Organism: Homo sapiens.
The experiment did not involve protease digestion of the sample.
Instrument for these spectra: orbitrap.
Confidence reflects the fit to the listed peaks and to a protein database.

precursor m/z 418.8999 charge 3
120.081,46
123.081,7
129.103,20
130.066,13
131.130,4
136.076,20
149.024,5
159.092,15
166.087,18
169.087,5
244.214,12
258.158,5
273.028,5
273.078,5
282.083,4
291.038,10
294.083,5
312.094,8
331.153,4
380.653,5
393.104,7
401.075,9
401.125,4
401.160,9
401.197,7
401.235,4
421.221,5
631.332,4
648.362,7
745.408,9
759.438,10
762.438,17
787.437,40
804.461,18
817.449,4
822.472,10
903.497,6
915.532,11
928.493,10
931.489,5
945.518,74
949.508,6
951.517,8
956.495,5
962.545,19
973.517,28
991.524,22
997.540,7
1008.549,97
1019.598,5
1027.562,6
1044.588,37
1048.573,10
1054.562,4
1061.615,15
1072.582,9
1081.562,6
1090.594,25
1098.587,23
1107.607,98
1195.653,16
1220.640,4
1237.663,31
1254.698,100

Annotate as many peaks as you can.
| m/z | ion |
|---|---|
| 120.08 | F immonium |
| 136.08 | Y immonium |
| 159.09 | W immonium |
| 166.09 | y1 |
| 258.16 | b2 |
| 421.22 | b3 |
| 631.33 | b5-NH3 |
| 648.36 | b5 |
| 787.44 | b6-NH3 |
| 804.46 | b6 |
| 817.45 | y6-NH3 |
| 973.52 | b7-NH3 |
| 997.54 | y7 |
| 1072.58 | b8-NH3 |
| 1081.56 | y8-NH3 |
| 1098.59 | y8 |

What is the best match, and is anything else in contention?
RTYARRWVF
Assignment confidence: 99%
Other possibilities: n/a

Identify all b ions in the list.
b2, b3, b5 and b6.

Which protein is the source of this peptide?
Solute carrier family 49 member A3 (SLC49A3, Q6UXD7), residues 24 to 32.

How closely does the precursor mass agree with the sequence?
Referenced to the computed m/z of 418.9000, the error is -0.2 ppm.